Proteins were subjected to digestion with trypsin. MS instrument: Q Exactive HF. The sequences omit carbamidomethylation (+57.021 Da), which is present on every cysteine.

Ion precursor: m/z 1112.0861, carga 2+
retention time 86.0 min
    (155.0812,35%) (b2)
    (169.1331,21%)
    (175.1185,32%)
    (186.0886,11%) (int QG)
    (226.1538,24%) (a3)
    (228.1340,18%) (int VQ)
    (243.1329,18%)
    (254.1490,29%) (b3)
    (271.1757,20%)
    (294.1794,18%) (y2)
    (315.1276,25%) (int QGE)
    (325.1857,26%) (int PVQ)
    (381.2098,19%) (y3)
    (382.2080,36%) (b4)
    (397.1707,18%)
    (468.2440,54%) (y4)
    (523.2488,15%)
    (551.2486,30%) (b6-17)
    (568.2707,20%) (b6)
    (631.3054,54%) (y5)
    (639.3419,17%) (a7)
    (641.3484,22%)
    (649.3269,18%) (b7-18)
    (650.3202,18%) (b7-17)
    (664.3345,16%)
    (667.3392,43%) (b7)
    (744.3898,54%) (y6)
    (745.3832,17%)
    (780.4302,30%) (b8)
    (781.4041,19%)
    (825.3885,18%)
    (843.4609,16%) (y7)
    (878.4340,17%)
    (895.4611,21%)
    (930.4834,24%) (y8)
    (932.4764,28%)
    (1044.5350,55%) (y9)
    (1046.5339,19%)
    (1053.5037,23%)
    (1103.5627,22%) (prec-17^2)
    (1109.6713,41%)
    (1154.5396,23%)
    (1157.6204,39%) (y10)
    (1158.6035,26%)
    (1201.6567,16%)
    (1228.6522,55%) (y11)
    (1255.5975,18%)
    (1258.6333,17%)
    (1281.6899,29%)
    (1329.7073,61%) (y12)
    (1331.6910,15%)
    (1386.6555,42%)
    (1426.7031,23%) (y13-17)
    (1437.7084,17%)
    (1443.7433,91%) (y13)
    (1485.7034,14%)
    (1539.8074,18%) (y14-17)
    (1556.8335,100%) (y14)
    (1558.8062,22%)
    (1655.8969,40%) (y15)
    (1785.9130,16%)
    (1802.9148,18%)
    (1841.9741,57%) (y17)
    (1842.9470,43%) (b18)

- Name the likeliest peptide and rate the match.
  1. GPVQGEVLNTAINSVLYSSFK: very strong, 99%

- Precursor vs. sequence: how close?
  By calculation the m/z is 1112.0864, which means an error of -0.3 ppm.

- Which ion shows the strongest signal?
  For m/z 1556.8335, the assignment is y14: the last 14 residues (LNTAINSVLYSSFK), charge 1+.

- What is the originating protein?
  Carboxylic ester hydrolase (A0A7M7TEJ3), residues 33 to 53.